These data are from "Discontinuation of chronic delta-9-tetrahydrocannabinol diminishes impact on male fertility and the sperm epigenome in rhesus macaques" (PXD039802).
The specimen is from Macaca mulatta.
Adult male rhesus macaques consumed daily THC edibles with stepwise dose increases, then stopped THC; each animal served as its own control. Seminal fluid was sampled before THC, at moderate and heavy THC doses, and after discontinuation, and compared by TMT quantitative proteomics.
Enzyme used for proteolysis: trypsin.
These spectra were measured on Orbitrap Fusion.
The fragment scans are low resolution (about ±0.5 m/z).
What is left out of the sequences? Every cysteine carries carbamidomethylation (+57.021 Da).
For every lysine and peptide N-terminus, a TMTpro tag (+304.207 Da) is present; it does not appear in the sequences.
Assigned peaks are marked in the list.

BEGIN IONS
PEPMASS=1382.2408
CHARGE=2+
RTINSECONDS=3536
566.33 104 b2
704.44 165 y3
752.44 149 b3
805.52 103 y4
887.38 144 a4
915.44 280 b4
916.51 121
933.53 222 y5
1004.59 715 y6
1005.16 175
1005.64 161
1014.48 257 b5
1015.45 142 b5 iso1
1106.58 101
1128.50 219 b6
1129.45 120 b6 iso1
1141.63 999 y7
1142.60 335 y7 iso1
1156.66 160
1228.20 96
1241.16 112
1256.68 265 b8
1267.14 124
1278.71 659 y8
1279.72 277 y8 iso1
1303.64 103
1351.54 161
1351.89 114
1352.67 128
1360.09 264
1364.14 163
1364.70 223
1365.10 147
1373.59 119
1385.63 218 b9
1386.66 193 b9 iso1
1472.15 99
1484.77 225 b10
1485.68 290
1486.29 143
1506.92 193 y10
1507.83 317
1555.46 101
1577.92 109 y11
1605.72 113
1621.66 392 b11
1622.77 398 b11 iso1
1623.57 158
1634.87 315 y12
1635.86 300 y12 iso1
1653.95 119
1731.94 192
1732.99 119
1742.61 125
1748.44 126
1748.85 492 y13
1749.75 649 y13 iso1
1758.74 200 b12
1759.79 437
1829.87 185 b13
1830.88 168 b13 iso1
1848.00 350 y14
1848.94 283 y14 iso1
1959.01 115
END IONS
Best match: FNWYVNGAEVHHAQTKPR via the M+1 peak
Certainty: 0.85
Alternative assignments: FNWYVN[Deamidated]GAEVHHAQTKPR 0.15
Either deamidation, or the instrument picked a heavier isotope.
Elemental formula: C114[13C]14H190N32[15N]4O32
Calculated mass: 2761.4698 Da
Cleavages seen: 14 of 17
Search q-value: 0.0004
Precursor neutral mass: 2762.467 Da (M+1 peak)
Residues the ladder does not order: F1-N2, K16-R18